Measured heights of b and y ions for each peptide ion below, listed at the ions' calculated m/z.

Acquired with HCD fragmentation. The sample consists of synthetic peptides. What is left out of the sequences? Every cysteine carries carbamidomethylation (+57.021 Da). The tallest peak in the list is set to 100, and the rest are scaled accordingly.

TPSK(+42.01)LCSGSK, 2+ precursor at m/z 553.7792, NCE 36
147.113 31 y1+
199.108 25 b2+
234.145 13 y2+
286.140 5 b3+
291.166 14 y3+
378.198 28 y4+
411.213 5 y7++
454.729 7 y8++
456.245 10 b4+
503.255 100 y9++
538.229 50 y5+
569.329 2 b5+
651.313 64 y6+
821.419 38 y7+
908.451 92 y8+
1005.503 13 y9+

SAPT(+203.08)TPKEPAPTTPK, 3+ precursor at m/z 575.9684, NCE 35
147.113 10 y1+
159.076 7 b2+
244.166 100 y2+
256.129 9 b3+
272.160 4 y5++
345.213 12 y3+
356.205 2 y7++
446.261 2 y4+
484.774 3 y9++
533.301 15 y10++
543.314 27 y5+
583.824 11 y11++
614.351 2 y6+
711.404 40 y7+
840.446 11 y8+
968.541 5 y9+
1065.594 64 y10+
1166.642 7 y11+
1280.637 4 b11+

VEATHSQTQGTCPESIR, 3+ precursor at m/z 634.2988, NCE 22
175.119 3 y1+
229.118 24 b2+
300.155 3 b3+
301.169 18 y5++
375.235 6 y3+
377.180 6 b7++
381.184 21 y6++
427.704 9 b8++
431.708 9 y7++
460.219 9 y8++
491.733 21 b9++
520.244 15 b10++
524.248 12 y9++
538.262 6 b5+
570.768 21 b11++
574.772 9 y10++
601.330 100 y5+
625.294 9 b6+
650.783 12 b12++
750.847 6 y13++
753.353 9 b7+
761.361 48 y6+
801.370 9 y14++
836.889 58 y15++
854.400 15 b8+
862.409 9 y7+
901.410 27 y16++
919.430 48 y8+
982.459 12 b9+
1039.480 6 b10+
1047.489 6 y9+
1140.528 12 b11+
1300.559 3 b12+

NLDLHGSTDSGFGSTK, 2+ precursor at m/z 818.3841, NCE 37
147.113 29 y1+
228.134 100 b2+
248.160 36 y2+
335.193 21 y3+
343.161 72 b3+
392.214 55 y4+
456.245 4 b4+
539.282 21 y5+
590.765 35 y12++
593.304 16 b5+
596.304 20 y6+
647.307 9 y13++
650.326 8 b6+
683.336 47 y7+
798.363 17 y8+
899.411 16 y9+
953.432 9 b9+
986.443 23 y10+
1040.464 3 b10+
1043.464 89 y11+
1097.486 16 b11+
1180.523 28 y12+
1408.634 4 y14+

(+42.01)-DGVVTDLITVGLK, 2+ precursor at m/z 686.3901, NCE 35
147.113 12 y1+
215.066 90 b2+
260.197 4 y2+
314.135 100 b3+
317.218 32 y3+
413.203 21 b4+
416.287 20 y4+
514.251 5 b5+
517.334 38 y5+
629.278 4 b6+
630.419 17 y6+
743.503 17 y7+
858.529 26 y8+
959.577 74 y9+
1058.646 60 y10+

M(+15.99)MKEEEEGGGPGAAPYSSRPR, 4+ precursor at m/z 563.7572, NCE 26
279.083 2 b2+
333.135 1 b5++
386.872 100 y11+++
397.657 4 b6++
405.879 20 y12+++
407.178 1 b3+
424.886 2 y13+++
431.730 12 y7++
443.893 3 y14+++
462.178 9 b7++
467.249 17 y8++
490.689 5 b8++
502.767 11 y9++
519.199 5 b9++
531.278 36 y10++
536.221 2 b4+
547.710 7 b10++
579.804 78 y11++
608.315 18 y12++
624.747 2 b12++
636.826 23 y13++
658.649 3 y19+++
665.263 4 b5+
665.337 45 y14++
702.329 1 y20+++
729.858 11 y15++
794.306 8 b6+
862.453 2 y7+
923.349 5 b7+
980.370 3 b8+
1037.391 4 b9+
1094.413 9 b10+

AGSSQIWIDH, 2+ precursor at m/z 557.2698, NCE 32
129.066 29 b2+
156.077 87 y1+
216.098 41 b3+
271.104 98 y2+
303.130 9 b4+
384.188 47 y3+
431.188 7 b5+
544.273 5 b6+
570.267 100 y4+
683.351 60 y5+
811.410 13 y6+
898.442 15 y7+
985.474 8 y8+
1042.495 6 y9+

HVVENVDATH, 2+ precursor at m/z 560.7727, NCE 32
156.077 84 y1+
237.135 100 b2+
257.124 38 y2+
328.162 13 y3+
336.203 16 b3+
443.188 20 y4+
465.246 6 b4+
579.289 10 b5+
678.357 13 b6+
785.342 20 y7+
793.384 23 b7+
864.421 20 b8+
884.411 84 y8+
965.469 12 b9+
983.479 20 y9+

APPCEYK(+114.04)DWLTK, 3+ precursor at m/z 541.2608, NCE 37
147.113 53 y1+
169.097 51 b2+
248.160 100 y2+
266.150 3 b3+
361.245 37 y3+
534.280 5 y7++
547.324 57 y4+
555.223 4 b5+
662.351 59 y5+
678.816 7 y9++
727.343 49 y10++
775.869 12 y11++
904.489 21 y6+
1067.552 15 y7+
1196.595 19 y8+
1356.625 15 y9+

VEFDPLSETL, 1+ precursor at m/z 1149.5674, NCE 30
132.102 2 y1+
229.118 60 b2+
233.150 19 y2+
376.187 7 b3+
449.224 7 y4+
491.214 41 b4+
588.266 30 b5+
659.361 100 y6+
701.350 28 b6+
774.388 5 y7+
788.383 19 b7+
917.425 19 b8+
1018.473 5 b9+

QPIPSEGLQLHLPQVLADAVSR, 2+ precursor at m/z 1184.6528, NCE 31
175.119 9 y1+
226.119 6 b2+
262.151 6 y2+
339.203 20 b3+
432.257 31 y4+
547.283 8 y5+
618.321 6 y6+
731.405 11 y7+
822.436 2 b8+
830.473 5 y8+
858.991 4 y16++
923.513 3 y17++
958.532 2 y9+
1015.555 41 y19++
1055.584 100 y10+
1063.578 2 b10+
1072.097 7 y20++
1168.668 28 y11+
1305.727 31 y12+
1313.721 4 b12+
1418.811 14 y13+
1546.870 7 y14+
1716.976 4 y16+

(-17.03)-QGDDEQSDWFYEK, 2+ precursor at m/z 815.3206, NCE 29
147.113 54 y1+
276.155 35 y2+
284.088 29 b3+
399.115 88 b4+
439.219 81 y3+
528.157 47 b5+
586.287 56 y4+
743.248 17 b7+
772.366 48 y5+
887.393 47 y6+
974.425 100 y7+
1102.484 42 y8+

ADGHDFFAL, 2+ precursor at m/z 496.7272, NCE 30
132.102 100 y1+
187.071 3 b2+
203.139 49 y2+
322.127 1 b6++
381.152 8 b4+
395.661 4 b7++
431.180 1 b8++
496.179 20 b5+
497.276 1 y4+
643.247 41 b6+
790.315 81 b7+
861.353 44 b8+